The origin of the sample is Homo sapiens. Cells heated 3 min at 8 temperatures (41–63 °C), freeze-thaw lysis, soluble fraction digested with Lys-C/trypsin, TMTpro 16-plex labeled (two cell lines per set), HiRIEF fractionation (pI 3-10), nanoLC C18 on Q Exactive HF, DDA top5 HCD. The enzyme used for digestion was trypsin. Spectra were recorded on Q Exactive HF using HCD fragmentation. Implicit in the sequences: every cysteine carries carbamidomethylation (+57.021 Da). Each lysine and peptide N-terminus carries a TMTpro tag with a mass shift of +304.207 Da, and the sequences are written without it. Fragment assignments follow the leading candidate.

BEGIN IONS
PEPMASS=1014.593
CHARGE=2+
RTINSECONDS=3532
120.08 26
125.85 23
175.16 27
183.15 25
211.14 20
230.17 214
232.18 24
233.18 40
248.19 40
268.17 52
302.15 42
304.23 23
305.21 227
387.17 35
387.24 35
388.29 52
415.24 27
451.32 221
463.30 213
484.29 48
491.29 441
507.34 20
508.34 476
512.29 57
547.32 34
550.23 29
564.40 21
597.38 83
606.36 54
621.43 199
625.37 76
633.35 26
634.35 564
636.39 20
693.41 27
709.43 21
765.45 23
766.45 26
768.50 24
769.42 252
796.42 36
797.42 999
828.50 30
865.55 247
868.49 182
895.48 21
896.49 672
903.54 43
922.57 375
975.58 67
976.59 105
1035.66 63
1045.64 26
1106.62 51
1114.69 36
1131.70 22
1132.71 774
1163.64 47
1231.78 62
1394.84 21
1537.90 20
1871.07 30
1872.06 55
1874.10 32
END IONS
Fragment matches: y(1) at 451.32; y(2) at 508.34; y(3) at 621.43; y(5) at 865.55; y(6) at 922.57; y(7) at 1035.66; y(8) at 1132.71; y(9) at 1231.78; y(10) at 1394.84; y(11) at 1537.90; b(1) at 491.29; b(2) at 634.35; b(3) at 797.42; b(4) at 896.49; b(6) at 1106.62; b(7) at 1163.64; a(1) at 463.30; a(2) at 606.36; a(3) at 769.42; a(4) at 868.49; int. PL-CO at 183.15; int. PL at 211.14; int. PLG at 268.17; int. GPF at 302.15; int. LGPF at 415.24; int. PLGPF at 512.29; int. PLGPFL at 625.37; imm F at 120.08; intact tag at 305.21
Top hit: WE[Methyl]YVPLGPFLGK (90%)
Monoisotopic mass: 2027.1741 Da
Cleavages seen: 10 of 11
Neutral mass: 2027.171 Da
Order taken from the database: P8-F9